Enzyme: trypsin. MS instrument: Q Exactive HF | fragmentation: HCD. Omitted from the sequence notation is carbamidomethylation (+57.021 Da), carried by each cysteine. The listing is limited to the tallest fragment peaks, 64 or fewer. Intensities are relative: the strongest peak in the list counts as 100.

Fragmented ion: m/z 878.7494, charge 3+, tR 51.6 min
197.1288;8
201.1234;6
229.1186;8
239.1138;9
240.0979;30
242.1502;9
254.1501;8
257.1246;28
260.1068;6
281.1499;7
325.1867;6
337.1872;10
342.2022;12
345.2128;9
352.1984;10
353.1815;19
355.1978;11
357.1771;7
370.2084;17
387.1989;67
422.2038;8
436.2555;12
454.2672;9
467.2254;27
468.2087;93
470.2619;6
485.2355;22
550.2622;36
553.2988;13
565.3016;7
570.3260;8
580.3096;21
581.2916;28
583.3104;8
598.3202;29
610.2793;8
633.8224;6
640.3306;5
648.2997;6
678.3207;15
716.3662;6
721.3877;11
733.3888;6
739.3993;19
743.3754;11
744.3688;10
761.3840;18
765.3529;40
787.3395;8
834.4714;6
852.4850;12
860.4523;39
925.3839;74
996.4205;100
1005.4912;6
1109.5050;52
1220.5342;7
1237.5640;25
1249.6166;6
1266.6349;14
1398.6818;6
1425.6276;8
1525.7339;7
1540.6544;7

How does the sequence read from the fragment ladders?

Neutral precursor mass: 2633.226 Da, from m/z 878.7494 at charge 3+.

The y series goes from the C-terminus, and its starting value is water plus a proton (19.018):
y? 387.1989: +368.1811 = a gap of unknown composition
y? 550.2622: +163.0633 = Y
y? 678.3207: +128.0585 = Q
y? 765.3529: +87.0322 = S
y? 925.3839: +160.0310 = C(+57.02)
y? 996.4205: +71.0366 = A
y? 1109.5050: +113.0845 = L/I
y? 1237.5640: +128.0590 = Q
y? 1425.6276: +188.0636 = perhaps G + M, or S + T (order unknown)
y? 1540.6544: +115.0268 = D
End of the y ladder to MH+: 1093.58 = a gap of unknown composition

From a start of one proton (1.007), the b ions read from the N-terminal end:
b? 254.1501: +253.1428 = perhaps P + R (order unknown)
b? 355.1978: +101.0477 = T
b? 454.2672: +99.0694 = V
b? 583.3104: +129.0432 = E
b? 640.3306: +57.0202 = G
b? 739.3993: +99.0687 = V
b? 852.4850: +113.0857 = L/I
b? 1266.6349: +414.1499 = a gap of unknown composition
b? 1525.7339: +259.0990 = perhaps C(+57.02) + V, or M + Q (order unknown)

From b 852.4850, y 1540.6544 and the neutral mass: 242.10 = perhaps N + Q (order unknown)
From b 1266.6349, y 1425.6276 and the neutral mass: 57.02 = G
From b 1266.6349, y 1237.5640 and the neutral mass: 131.04 = M

Result: <gap 253.1428>TVEGVL<gap 242.10>DGMQLACSQY<gap 368.1811>, incomplete where a mass is shown. Mass does not tell L from I, so L stands for either.

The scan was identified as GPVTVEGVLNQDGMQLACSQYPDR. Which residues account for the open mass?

253.1428 = GPV (calculated 253.143)
242.10 = NQ (calculated 242.102)
368.1811 = PDR (calculated 368.181)
Calculated mass 2633.221 Da; observed 2633.226 Da.

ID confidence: almost certain
Fragment annotation:
| m/z | ion |
|---|---|
| 197.1288 | int PV |
| 201.1234 | int VT |
| 229.1186 | int VE |
| 242.1502 | int QL |
| 254.1501 | b3 |
| 260.1068 | int MQ |
| 337.1872 | b4-H2O |
| 355.1978 | b4 |
| 387.1989 | y3 |
| 436.2555 | b5-H2O |
| 454.2672 | b5 |
| 550.2622 | y4 |
| 565.3016 | b6-H2O |
| 583.3104 | b6 |
| 610.2793 | y10-H2O++ |
| 640.3306 | b7 |
| 678.3207 | y5 |
| 721.3877 | b8-H2O |
| 739.3993 | b8 |
| 765.3529 | y6 |
| 834.4714 | b9-H2O |
| 852.4850 | b9 |
| 925.3839 | y7 |
| 996.4205 | y8 |
| 1109.5050 | y9 |
| 1220.5342 | y10-NH3 |
| 1237.5640 | y10 |
| 1249.6166 | b13-NH3 |
| 1266.6349 | b13 |
| 1425.6276 | y12 |
| 1525.7339 | b15 |
| 1540.6544 | y13 |